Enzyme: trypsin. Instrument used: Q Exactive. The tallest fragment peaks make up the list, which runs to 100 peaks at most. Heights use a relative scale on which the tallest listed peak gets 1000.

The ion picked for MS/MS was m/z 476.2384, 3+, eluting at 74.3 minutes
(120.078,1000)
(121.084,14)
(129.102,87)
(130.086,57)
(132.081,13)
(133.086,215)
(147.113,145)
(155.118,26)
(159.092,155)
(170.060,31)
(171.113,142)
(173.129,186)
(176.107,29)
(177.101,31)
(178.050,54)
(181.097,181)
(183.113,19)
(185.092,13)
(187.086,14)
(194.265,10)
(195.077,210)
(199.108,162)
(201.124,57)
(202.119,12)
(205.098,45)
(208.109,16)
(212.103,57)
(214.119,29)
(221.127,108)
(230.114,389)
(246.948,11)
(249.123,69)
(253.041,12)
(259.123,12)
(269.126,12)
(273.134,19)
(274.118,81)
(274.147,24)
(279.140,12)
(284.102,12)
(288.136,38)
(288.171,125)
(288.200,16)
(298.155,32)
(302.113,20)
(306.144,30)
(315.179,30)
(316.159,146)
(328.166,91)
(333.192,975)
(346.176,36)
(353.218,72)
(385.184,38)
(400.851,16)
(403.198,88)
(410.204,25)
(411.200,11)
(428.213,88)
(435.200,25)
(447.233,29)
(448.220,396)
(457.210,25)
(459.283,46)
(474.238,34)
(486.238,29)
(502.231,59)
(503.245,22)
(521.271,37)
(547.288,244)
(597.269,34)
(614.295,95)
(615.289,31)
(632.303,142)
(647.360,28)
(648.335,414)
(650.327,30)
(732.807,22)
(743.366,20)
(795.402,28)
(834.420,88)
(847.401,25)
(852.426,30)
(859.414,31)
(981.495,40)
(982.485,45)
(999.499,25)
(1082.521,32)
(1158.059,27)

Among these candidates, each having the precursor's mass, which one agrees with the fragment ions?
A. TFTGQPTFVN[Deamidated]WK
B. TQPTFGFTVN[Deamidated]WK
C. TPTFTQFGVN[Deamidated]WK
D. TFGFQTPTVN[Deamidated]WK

Option B, TQPTFGFTVN[Deamidated]WK.

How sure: 99%
Labelled peaks:
  129.102 y1-H2O
  130.086 y1-NH3
  147.113 y1
  159.092 immonium W
  171.113 PT-CO internal
  173.129 TV-CO internal
  177.101 FG-CO internal
  181.097 PT-H2O internal
  183.113 TV-H2O internal
  199.108 PT internal
  201.124 TV internal
  202.119 a2
  205.098 FG internal
  212.103 b2-H2O
  221.127 TF-CO internal
  230.114 b2
  249.123 TF internal
  274.118 N[Deamidated]W-CO internal
  274.147 y4++
  288.136 TFG-H2O internal
  302.113 N[Deamidated]W internal
  306.144 TFG internal
  315.179 y2-H2O
  316.159 y5-NH3++
  328.166 PTF-H2O internal
  333.192 y2
  346.176 PTF internal
  403.198 PTFG internal
  410.204 b4-H2O
  428.213 b4
  448.220 y3
  474.238 QPTF internal
  502.231 TVN[Deamidated]W internal
  547.288 y4
  614.295 b6-H2O
  632.303 b6
  648.335 y5
  795.402 y6
  834.420 y7-H2O
  852.426 y7
  999.499 y8
  1082.521 y9-H2O